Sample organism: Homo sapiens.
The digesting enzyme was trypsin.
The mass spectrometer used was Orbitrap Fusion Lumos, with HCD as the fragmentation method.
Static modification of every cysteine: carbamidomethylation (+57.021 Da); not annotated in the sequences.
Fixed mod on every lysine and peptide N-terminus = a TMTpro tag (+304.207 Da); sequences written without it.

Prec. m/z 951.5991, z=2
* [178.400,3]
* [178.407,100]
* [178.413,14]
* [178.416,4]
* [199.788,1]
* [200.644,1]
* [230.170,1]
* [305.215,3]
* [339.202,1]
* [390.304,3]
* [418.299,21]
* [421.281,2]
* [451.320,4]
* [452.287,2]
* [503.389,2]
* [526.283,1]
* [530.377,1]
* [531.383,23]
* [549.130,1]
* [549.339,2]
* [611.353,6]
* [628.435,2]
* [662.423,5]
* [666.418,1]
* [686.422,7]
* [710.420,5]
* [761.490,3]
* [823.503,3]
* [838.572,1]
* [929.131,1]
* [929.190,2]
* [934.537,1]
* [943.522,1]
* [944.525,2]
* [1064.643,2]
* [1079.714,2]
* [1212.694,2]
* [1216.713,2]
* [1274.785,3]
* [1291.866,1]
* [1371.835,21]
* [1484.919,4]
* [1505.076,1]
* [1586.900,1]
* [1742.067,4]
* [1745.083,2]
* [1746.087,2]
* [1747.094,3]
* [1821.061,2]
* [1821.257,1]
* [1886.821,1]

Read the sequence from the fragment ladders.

Precursor m/z 951.5991 at 2+ works out to 1901.184 Da neutral mass.

Beginning at water plus a proton (19.018), read the y ions from the C-terminus:
y1 451.320: +432.302 = K(+304.21)
y2 611.353: +160.033 = C(+57.02)
y3 710.420: +99.067 = V
y4 823.503: +113.083 = L/I
y6 1064.643: +241.140 = possibly L/I + Q
y8 1274.785: +210.142 = possibly L/I + P
y9 1371.835: +97.050 = P
y10 1484.919: +113.084 = L/I
Last y ion to whole peptide (MH+): 417.27 = L/I with the terminal +304.21

b series read N-terminus first; origin at a proton (1.007):
b1 418.299: +417.292 = L/I with the terminal +304.21
b2 531.383: +113.084 = L/I
b3 628.435: +97.052 = P
b5 838.572: +210.137 = possibly L/I + P
b7 1079.714: +241.142 = possibly L/I + Q
b9 1291.866: +212.152 = possibly L/I + V
From the final b ion to the full peptide (MH+, water subtracted): 592.31 = possibly C(+57.02) + K(+304.21)

The steps fix LLP{210.137}{241.142}LVCK, where a mass stands for residues that they leave open. Read L as L or I.

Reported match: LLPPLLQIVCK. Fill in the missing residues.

210.137: PL, 210.137 by calculation
241.142: LQ, 241.143 by calculation
The peptide's calculated mass is 1901.203 Da.

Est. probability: 90%
Marked peaks:
451.320: y1 +K
611.353: y2 +C
710.420: y3 +V
823.503: y4 +I
1064.643: y6 +LQ
1274.785: y8 +PL
1371.835: y9 +P
686.422: y9²⁺
1484.919: y10 +L
418.299: b1 +L
531.383: b2 +L
628.435: b3 +P
838.572: b5 +PL
1079.714: b7 +LQ
1291.866: b9 +IV
934.537: y5-NH3
390.304: a1
503.389: a2
421.281: int LPPL
452.287: int PLLQ
549.339: int PPLLQ
662.423: int PPLLQI
305.215: cleaved tag